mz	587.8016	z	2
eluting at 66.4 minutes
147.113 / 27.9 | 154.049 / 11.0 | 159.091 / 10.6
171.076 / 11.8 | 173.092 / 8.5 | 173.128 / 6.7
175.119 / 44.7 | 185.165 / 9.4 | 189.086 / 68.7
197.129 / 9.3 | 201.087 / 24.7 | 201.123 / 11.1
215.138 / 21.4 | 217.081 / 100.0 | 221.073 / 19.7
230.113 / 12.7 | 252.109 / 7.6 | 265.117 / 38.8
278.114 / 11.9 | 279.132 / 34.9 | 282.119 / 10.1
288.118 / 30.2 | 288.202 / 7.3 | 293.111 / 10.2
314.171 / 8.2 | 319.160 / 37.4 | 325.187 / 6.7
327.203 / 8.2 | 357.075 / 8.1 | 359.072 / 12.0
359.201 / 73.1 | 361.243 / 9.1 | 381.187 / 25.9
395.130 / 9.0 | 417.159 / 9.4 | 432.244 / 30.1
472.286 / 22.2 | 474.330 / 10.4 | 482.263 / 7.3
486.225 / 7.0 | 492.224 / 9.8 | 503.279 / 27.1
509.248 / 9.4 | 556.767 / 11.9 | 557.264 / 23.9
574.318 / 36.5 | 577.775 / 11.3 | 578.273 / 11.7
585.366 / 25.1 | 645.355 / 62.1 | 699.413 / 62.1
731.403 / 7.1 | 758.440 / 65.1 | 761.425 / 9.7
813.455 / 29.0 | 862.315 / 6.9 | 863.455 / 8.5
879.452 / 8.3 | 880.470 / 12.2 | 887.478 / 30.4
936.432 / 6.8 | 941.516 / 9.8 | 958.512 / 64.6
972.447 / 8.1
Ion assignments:
y1	147.113
y3	319.160
y4	432.244
y5	503.279
y6	574.318
y7	645.355
y8	758.440
y9	887.478
y10	958.512
b2	217.081
b3	288.118
b4	417.159
a2	189.086
int EA-28	173.092
int EA	201.087
int AEL	314.171
int LAAA	327.203
Peptide call: SEAELAAALGDK
Probability: 99%
Modified residues: none
Formula: C49H83N13O20
Monoisotopic mass: 1173.5877 Da
Mass error: +0.8 ppm
Explained intensity: 46%
Source protein: Lamin B2 (Lmnb2, D3ZLC1)
Position in protein: 155-166
Organism: Rattus norvegicus
Order not shown by the fragments: S1-E2, G10-D11

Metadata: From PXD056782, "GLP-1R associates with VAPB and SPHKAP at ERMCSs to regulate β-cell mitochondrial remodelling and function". organism=Rattus norvegicus. Sample details: material: beta cell line (insulinoma cells); extract: anti-FLAG co-immunoprecipitate, on-bead tryptic digest. Enzymatic digestion was performed using trypsin. Recorded with HCD fragmentation (instrument: Q Exactive).